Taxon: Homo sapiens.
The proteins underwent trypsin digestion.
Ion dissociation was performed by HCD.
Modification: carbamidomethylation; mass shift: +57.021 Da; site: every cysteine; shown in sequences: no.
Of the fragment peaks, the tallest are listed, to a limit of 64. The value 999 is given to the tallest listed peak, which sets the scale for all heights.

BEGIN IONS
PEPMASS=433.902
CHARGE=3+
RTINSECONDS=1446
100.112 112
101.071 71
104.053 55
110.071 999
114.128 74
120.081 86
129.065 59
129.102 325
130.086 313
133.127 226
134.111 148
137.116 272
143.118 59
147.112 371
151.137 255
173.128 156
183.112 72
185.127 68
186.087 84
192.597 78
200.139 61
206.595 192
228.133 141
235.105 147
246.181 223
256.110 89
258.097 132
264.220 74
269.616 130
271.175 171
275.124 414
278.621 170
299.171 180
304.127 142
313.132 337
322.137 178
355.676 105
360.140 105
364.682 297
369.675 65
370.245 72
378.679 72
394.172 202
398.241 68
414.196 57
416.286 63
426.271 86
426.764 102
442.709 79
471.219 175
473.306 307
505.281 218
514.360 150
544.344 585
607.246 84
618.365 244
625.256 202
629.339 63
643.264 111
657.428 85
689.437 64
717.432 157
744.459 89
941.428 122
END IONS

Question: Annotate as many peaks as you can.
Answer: 101.071 = int(AG-CO) | 110.071 = H immonium | 129.065 = int(AG) | 129.102 = y1-H2O | 130.086 = y1-NH3 | 147.112 = y1 | 185.127 = int(IA) | 186.087 = int(AGG) | 206.595 = b3^2+ | 228.133 = int(GGL) | 235.105 = b4^2+ | 246.181 = y2 | 269.616 = b5-H2O^2+ | 275.124 = b2 | 278.621 = b5^2+ | 299.171 = int(IAGG) | 313.132 = b6-H2O^2+ | 322.137 = b6^2+ | 369.675 = b7-H2O^2+ | 378.679 = b7^2+ | 394.172 = b3-H2O | 414.196 = b8^2+ | 416.286 = y4 | 442.709 = b9^2+ | 471.219 = b10^2+ | 473.306 = y5 | 544.344 = y6 | 625.256 = b6-H2O | 643.264 = b6 | 657.428 = y7 | 744.459 = y8 | 941.428 = b10

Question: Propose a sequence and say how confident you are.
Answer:
#1 HHHGSSIAGGLVK: 99%

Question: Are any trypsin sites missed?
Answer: The peptide contains none.

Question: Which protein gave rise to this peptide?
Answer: Next to BRCA1 gene 1 protein (NBR1, Q14596), residues 875 to 887.

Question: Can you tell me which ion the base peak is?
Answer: m/z 110.071: H immonium, the immonium ion of histidine.